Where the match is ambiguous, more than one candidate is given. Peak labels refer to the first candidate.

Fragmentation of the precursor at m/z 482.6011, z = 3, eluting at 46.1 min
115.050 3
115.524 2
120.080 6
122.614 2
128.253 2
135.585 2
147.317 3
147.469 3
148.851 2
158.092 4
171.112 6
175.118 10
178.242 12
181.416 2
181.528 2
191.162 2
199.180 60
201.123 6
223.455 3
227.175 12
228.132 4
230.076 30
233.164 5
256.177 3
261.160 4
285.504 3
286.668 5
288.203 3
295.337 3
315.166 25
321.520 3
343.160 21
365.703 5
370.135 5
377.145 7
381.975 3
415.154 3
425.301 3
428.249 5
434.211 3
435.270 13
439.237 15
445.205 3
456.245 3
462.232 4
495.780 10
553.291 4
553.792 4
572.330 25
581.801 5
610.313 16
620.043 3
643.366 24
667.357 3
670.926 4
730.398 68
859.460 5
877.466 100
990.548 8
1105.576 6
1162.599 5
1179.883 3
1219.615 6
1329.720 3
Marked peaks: internal GG at 115.050, immonium F at 120.080, y1-NH3 at 158.092, internal LG at 171.112, y1 at 175.118, a2 at 199.180, b2 at 227.175, internal LGG at 228.132, internal GGD at 230.076, internal IF-CO at 233.164, internal IF at 261.160, y4(2+) at 286.668, y2 at 288.203, internal LGGD at 343.160, y6(2+) at 365.703, a5 at 428.249, y3 at 435.270, y7(2+) at 439.237, b5 at 456.245, y8(2+) at 495.780, y9(2+) at 553.291, y9(2+)+i at 553.792, y4 at 572.330, y10(2+) at 581.801, y11(2+) at 610.313, y5 at 643.366, y6 at 730.398, y7-H2O at 859.460, y7 at 877.466, y8 at 990.548, y9 at 1105.576, y10 at 1162.599, y11 at 1219.615
Candidates:
1. ILGGDIFSAHFLR	99%
Monoisotopic mass: 1444.7827 Da
Explained intensity: 79%
Observed mass: 1444.781 Da
Order not fixed by the main ion series: none

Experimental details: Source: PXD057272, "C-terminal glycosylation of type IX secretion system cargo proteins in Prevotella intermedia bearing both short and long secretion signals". Source organism: Prevotella intermedia ATCC 25611 = DSM 20706. Anaerobic culture 24 h; membrane, vesicle and culture fluid fractions; partial TFMS deglycosylation; SDS-PAGE into 12 gel segments, in-gel trypsin digestion; nanoLC-MS/MS on Orbitrap Fusion Lumos with FAIMS (-25/-45 V), HCD and targeted CID. Conditions of this sample: strain: ATCC 25611; medium: brain-heart infusion and tryptic soy broth with hemin, vitamin K and cysteine; time: 24 h growth. Protease for the digest: trypsin. Acquired on Orbitrap Fusion Lumos.